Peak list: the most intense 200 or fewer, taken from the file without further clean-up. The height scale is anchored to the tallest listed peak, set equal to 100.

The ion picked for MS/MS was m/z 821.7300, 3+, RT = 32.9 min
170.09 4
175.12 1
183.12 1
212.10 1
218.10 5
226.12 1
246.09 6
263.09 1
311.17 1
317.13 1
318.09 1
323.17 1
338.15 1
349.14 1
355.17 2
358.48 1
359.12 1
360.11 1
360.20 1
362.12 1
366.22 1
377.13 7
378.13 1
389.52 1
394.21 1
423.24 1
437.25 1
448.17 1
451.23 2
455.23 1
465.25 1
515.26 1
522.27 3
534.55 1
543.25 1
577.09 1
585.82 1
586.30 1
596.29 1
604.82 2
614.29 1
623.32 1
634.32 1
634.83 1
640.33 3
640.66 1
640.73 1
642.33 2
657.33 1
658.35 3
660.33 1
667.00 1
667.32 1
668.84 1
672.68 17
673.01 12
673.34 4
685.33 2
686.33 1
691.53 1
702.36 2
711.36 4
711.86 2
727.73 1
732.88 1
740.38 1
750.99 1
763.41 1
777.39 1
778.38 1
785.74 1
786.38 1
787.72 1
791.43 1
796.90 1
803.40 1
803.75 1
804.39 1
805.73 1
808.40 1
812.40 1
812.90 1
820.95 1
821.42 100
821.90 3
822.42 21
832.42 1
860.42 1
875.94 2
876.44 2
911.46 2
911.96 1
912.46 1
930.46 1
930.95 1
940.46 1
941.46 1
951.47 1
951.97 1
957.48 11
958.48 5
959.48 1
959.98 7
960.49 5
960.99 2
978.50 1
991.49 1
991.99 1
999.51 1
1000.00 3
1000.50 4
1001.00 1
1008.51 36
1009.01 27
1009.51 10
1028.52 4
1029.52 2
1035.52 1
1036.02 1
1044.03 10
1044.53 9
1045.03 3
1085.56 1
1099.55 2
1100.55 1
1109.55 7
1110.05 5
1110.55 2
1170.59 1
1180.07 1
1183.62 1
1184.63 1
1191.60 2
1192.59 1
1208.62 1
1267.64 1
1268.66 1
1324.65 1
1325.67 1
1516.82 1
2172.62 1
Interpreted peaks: 175.12 -> y1+, 218.10 -> a2+, 226.12 -> int. QP, 246.09 -> b2+, 263.09 -> int. MM, 349.14 -> a3+, 359.12 -> b3-H2O+, 360.11 -> b3-NH3+, 360.20 -> y3+, 377.13 -> b3+, 378.13 -> b3+ iso1, 448.17 -> b4+, 455.23 -> int. PASAQ, 604.82 -> y11++, 642.33 -> y6+, 660.33 -> y12-NH3++, 668.84 -> y12++, 732.88 -> y13++, 796.90 -> y14++, 832.42 -> y15++, 875.94 -> y16++, 876.44 -> y16++ iso1, 911.46 -> y17++, 911.96 -> y17++ iso1, 912.46 -> y17++ iso2, 951.47 -> y18-NH3++, 951.97 -> y18-NH3++ iso1, 959.98 -> y18++, 960.49 -> y18++ iso1, 960.99 -> y18++ iso2, 999.51 -> y19-H2O++, 1000.00 -> y19-NH3++, 1000.50 -> y19-NH3++ iso1, 1001.00 -> y19-NH3++ iso2, 1008.51 -> y19++, 1009.01 -> y19++ iso1, 1009.51 -> y19++ iso2, 1035.52 -> y20-NH3++, 1036.02 -> y20-NH3++ iso1, 1044.03 -> y20++, 1044.53 -> y20++ iso1, 1045.03 -> y20++ iso2, 1109.55 -> y21++, 1110.05 -> y21++ iso1, 1110.55 -> y21++ iso2, 1191.60 -> y11-NH3+, 1208.62 -> y11+
Interpretation: NMMAPPASAQQQPGQQRPGQQGR
Chance of being right: 99%
Other possibilities: -
Theoretical neutral mass: 2462.1655 Da
Intensity explained: 41%
Bonds covered: 14 of 22
Organism: Chlamydomonas reinhardtii
Residues whose order the peaks leave open: N1-M2, P13-R17, P18-Q20, Q21-G22

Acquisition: Biological source: Chlamydomonas reinhardtii. Proteins were proteolysed with trypsin. Data were collected on Orbitrap Exploris 480.